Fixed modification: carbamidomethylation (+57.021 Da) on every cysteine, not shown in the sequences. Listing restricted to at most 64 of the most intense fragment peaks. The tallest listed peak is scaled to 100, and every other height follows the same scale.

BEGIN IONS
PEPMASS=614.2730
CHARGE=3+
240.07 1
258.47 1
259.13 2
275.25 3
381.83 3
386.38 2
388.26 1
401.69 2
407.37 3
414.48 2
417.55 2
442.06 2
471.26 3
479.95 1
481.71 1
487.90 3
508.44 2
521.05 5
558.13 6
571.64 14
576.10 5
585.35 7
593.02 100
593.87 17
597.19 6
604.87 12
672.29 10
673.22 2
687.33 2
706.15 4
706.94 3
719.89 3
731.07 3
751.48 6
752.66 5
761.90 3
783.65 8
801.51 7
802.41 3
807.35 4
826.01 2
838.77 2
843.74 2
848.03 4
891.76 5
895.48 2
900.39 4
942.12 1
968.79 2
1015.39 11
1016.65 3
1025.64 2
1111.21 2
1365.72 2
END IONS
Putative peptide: RQEEEEVDKM(ox)M(ox)EQK
Match probability: 0.99
Modified residues: oxidation on M10 and oxidation on M11; Calculated monoisotopic mass: 1839.7979 Da; Error: -0.4 ppm; Backbone bonds with an ion: 5 of 13; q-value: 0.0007; Protein: G protein pathway suppressor 2 (GPS2, Q13227); Position in protein: 30-43; Protein's organism: Homo sapiens; Observed mass: 1839.797 Da
Fragment assignments: y2 (275.25), y7^2 (471.26), y9^2 (585.35), b5 (672.29), b5 13C (673.22), b12^2 (783.65), b13^2 (848.03), b7 (900.39), b8 (1015.39)

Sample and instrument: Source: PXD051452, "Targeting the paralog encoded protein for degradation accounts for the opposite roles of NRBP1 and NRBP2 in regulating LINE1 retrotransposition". Taxon: Homo sapiens. The peptides result from digestion with trypsin. Expect fragment mass errors of up to 0.5 m/z.